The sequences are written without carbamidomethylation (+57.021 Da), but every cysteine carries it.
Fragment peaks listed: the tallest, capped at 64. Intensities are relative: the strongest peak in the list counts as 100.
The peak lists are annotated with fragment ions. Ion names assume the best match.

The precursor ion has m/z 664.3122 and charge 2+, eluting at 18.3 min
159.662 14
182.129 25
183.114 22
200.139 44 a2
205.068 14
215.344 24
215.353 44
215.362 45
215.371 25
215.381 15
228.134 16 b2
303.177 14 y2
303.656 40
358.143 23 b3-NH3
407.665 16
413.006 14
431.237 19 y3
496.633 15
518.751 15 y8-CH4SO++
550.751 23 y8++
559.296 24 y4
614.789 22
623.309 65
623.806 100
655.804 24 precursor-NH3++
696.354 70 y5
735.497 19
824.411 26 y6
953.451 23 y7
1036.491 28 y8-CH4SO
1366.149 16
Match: QVM[Oxidation]EQHQQQR (confident, 99%)
Mods: oxidation on M3; Chemical formula: C52H86N20O19S; Precursor mass error: -0.0 ppm; Share of listed intensity explained: 39%; Bond coverage: 7 of 9; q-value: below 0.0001; Species: Homo sapiens

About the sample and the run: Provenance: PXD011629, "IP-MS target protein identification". Experimental condition: material: SDS-PAGE gel band of immunoprecipitate; treatment: immunoprecipitation with monoclonal antibody; extract: antibody pull-down, in-gel digest. The sample was digested using trypsin. Fragmentation used: HCD.